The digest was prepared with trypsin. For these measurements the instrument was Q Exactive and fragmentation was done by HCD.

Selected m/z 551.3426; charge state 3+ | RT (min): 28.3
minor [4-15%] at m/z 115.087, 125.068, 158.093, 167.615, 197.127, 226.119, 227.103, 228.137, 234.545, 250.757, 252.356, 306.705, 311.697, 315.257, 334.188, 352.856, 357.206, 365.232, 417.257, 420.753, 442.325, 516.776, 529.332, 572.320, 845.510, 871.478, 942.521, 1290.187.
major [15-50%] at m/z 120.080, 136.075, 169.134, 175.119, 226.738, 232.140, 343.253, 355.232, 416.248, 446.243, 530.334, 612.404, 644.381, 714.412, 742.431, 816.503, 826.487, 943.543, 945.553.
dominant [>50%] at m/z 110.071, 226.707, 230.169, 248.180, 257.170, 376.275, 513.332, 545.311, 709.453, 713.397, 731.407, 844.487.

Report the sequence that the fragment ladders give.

Charge 3+ and m/z 551.3426 put the neutral mass of the precursor at 1651.006 Da.

y ions read from the C-terminal end; the starting point is water plus a proton (19.018):
y1 376.275: +357.257 = K(+229.16)
y2 513.332: +137.057 = H
y3 612.404: +99.072 = V
y4 709.453: +97.049 = P
MH+ minus the last y ion: 942.56 = an unassigned stretch

Take a proton (1.007) as the start and read the b series from the N-terminus:
b2 446.243: +445.236 = a gap that fits D + T, or E + S, after taking off the terminal +229.16 (order open)
b3 545.311: +99.068 = V
b4 644.381: +99.070 = V
b5 731.407: +87.026 = S
b6 844.487: +113.080 = L/I

Joining the ladders at b 844.487 and y 709.453: 99.08 = V

Putting the steps together: [gap 445.236]VVSLVPVHK(tmt). This is not a full sequence. Any L could be I.

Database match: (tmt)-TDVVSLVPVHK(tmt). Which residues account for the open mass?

445.236 Da is (tmt)-TD, whose residues add up to 445.238.
The whole peptide comes to 1651.007 Da, against 1651.006 measured.

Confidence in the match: high, 99%
Peak assignments:
110.071	imm(H)
169.134	internal VP-CO
197.127	internal VP
230.169	cleaved tag
257.170	y2 2+
306.705	y3 2+
334.188	internal PVH
355.232	y4 2+
376.275	y1
446.243	b2
513.332	y2
545.311	b3
612.404	y3
644.381	b4
709.453	y4
713.397	b5-H2O
714.412	b5-H2O isotope
731.407	b5
816.503	a6
826.487	b6-H2O
844.487	b6